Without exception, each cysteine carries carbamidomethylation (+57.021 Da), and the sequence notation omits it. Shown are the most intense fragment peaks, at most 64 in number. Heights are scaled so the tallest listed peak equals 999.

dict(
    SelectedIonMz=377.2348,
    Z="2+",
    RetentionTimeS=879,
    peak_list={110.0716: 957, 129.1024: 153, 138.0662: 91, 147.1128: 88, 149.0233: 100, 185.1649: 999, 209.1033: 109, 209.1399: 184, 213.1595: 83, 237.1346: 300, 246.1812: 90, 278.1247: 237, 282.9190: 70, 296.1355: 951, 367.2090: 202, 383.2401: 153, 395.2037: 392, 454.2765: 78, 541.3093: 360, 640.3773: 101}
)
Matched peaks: y1 +K 147.1128, y2 +V 246.1812, y3 +H 383.2401, y4 +A 454.2765, y5 +S 541.3093, y6 +V 640.3773, b2 +LV 213.1595, y1-H2O 129.1024, a2 185.1649, int. AH 209.1033, int. HV-CO 209.1399, int. HV 237.1346, int. SAH-H2O 278.1247, int. SAH 296.1355, int. VSAH 395.2037, immonium H 110.0716
Proposed peptides:
1. LVSAHVK - 0.99
Chemical formula: C34H60N10O9
Monoisotopic mass: 752.4545 Da
Precursor error: +0.8 ppm
Backbone bonds with an ion: 6 of 6
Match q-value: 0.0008

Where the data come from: Digest: trypsin. Which instrument? Q Exactive.